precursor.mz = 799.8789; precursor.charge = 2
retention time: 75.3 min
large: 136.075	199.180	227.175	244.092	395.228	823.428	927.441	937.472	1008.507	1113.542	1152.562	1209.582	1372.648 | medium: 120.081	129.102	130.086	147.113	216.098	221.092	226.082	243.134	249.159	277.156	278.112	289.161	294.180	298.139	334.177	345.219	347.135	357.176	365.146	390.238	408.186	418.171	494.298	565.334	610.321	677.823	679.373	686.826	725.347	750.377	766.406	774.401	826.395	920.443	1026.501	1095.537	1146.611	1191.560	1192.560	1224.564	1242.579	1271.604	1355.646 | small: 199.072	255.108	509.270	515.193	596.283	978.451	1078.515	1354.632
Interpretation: NELESVTTDTNTFK (99%)
PTMs: none; Elemental formula: C67H107N17O28; Precursor error: -2.4 ppm; Intensity explained: 33%; Bonds covered: 12 of 13; Residues the ladder does not order: N1-E2
Peaks accounted for:
| m/z | ion |
|---|---|
| 120.08 | immonium F |
| 129.10 | y1-18 |
| 130.09 | y1-17 |
| 147.11 | y1 |
| 216.10 | a2 |
| 226.08 | b2-18 |
| 244.09 | b2 |
| 277.16 | y2-17 |
| 294.18 | y2 |
| 357.18 | b3 |
| 395.23 | y3 |
| 509.27 | y4 |
| 610.32 | y5 |
| 725.35 | y6 |
| 826.40 | y7 |
| 927.44 | y8 |
| 1008.51 | y9-18 |
| 1026.50 | y9 |
| 1095.54 | y10-18 |
| 1113.54 | y10 |
| 1224.56 | y11-18 |
| 1242.58 | y11 |

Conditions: Digestion protease: trypsin. The fragments were produced by HCD.